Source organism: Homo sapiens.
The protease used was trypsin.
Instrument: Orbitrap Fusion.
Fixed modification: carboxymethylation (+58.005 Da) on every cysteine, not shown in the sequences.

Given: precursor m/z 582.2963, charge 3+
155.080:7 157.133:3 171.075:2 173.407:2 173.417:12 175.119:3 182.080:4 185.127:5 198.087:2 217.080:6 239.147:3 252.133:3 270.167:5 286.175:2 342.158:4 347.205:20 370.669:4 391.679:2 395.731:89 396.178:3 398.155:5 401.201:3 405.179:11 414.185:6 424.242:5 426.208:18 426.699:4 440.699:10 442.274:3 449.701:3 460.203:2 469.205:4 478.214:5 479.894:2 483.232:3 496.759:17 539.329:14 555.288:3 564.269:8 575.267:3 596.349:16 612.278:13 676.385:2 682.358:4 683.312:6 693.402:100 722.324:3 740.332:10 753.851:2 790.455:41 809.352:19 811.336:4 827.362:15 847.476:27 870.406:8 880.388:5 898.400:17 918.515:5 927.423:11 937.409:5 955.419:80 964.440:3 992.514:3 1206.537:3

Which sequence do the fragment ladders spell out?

A precursor at m/z 582.2963 with charge 3+ means a neutral mass of 1743.867 Da.

Start at 19.018 (water plus a proton) and follow the y series from the C-terminus:
y1 175.119: +156.101 = R
y(n) 442.274: +267.155 = residues left unassigned
y(n) 539.329: +97.055 = P
y(n) 596.349: +57.020 = G
y(n) 693.402: +97.053 = P
y(n) 790.455: +97.053 = P
y(n) 847.476: +57.021 = G
y(n) 918.515: +71.039 = A
The whole peptide (MH+) lies 826.36 above the last y ion, matching residues left unassigned

The b-ion series, read from the N-terminus, with a start of 1.007 (one proton):
b(n) 426.208: +425.201 = residues left unassigned
b(n) 483.232: +57.024 = G
b(n) 612.278: +129.046 = E
b(n) 683.312: +71.034 = A
b(n) 740.332: +57.020 = G
b(n) 827.362: +87.030 = S
b(n) 898.400: +71.038 = A
b(n) 955.419: +57.019 = G
b(n) 1206.537: +251.118 = a gap that fits H + N (order open)

Together the steps give [gap 425.201]GEAGSAGPPGP[gap 267.155]R, with each open stretch written as its mass.

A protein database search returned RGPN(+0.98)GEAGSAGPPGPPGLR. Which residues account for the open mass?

The gap of 425.201 is RGPN(+0.98), calculated 425.202.
The gap of 267.155 is PGL, calculated 267.158.
The peptide's calculated mass is 1743.865 Da.

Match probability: 0.95
Fragment matches: 155.080 GP internal; 175.119 y1+; 252.133 GPP internal; 270.167 y5++; 342.158 b7++; 347.205 y7++; 370.669 b8++; 395.731 y8++; 405.179 b9-H2O++; 414.185 b9++; 424.242 y9++; 426.208 b4+; 440.699 b10-H2O++; 442.274 y4+; 449.701 b10++; 469.205 b11-H2O++; 478.214 b11++; 483.232 b5+; 539.329 y5+; 575.267 b13++; 596.349 y6+; 612.278 b6+; 683.312 b7+; 693.402 y7+; 722.324 b8-H2O+; 740.332 b8+; 790.455 y8+; 809.352 b9-H2O+; 827.362 b9+; 847.476 y9+; 870.406 a10+; 880.388 b10-H2O+; 898.400 b10+; 918.515 y10+; 927.423 a11+; 937.409 b11-H2O+; 955.419 b11+; 1206.537 b14+